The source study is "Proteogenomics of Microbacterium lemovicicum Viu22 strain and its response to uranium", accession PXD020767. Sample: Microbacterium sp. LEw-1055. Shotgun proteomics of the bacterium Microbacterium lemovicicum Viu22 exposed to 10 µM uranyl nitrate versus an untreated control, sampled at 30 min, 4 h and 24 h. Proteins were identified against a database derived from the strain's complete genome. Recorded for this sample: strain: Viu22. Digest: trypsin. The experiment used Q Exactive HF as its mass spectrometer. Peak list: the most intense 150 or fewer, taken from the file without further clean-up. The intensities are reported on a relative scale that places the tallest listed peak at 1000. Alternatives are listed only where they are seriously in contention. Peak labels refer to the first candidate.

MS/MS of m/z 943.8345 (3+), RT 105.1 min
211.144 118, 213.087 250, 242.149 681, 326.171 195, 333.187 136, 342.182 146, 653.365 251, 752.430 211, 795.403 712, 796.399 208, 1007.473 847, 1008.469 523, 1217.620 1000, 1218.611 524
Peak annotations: 333.19 is y3 +SAR, 795.40 is y7, 1007.47 is y9 +PD, 1217.62 is y11 +PL, 242.15 is b3 +VAA, 211.14 is internal PI, 213.09 is internal PD, 326.17 is internal VEP, 342.18 is internal MPL, 796.40 is y7 M+1, 1008.47 is y9 M+1
Putative peptide: VAALFVEPIKGEAGVMPLPDGYLESAR
Match confidence: 60%